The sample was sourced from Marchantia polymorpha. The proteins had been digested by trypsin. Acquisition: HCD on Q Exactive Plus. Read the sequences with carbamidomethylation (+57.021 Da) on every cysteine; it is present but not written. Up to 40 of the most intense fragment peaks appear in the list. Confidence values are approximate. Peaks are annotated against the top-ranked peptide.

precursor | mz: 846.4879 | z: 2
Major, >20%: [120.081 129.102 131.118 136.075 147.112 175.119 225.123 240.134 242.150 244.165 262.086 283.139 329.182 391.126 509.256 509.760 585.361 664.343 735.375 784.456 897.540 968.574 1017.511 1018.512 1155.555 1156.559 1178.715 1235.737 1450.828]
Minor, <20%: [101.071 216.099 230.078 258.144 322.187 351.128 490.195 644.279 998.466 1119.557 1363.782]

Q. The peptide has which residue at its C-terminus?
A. Lysine (K).

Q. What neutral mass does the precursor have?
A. (m/z − 1.00728) × 2 = 1690.961 Da.

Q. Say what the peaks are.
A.
147.112: y1 +K
244.165: y2 +P
784.456: y7
897.540: y8 +I
968.574: y9 +A
1178.715: y11 +PL
1235.737: y12 +G
1363.782: y14 +GA
1450.828: y15 +S
242.150: b2 +IQ
329.182: b3 +S
129.102: y1-H2O
225.123: b2-NH3
216.099: int(SGA)
283.139: int(GAGP)
101.071: immonium Q

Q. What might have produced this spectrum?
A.
* IQSGAGPLAIELAQVPK: 99%

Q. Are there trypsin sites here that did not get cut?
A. No.

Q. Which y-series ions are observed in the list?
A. y1, y2, y7, y8, y9, y11, y12, y14 and y15.

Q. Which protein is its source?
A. DNA/pantothenate metabolism flavoprotein C-terminal domain-containing protein (AXG93_4666s1290, A0A176W272), residues 339 to 355.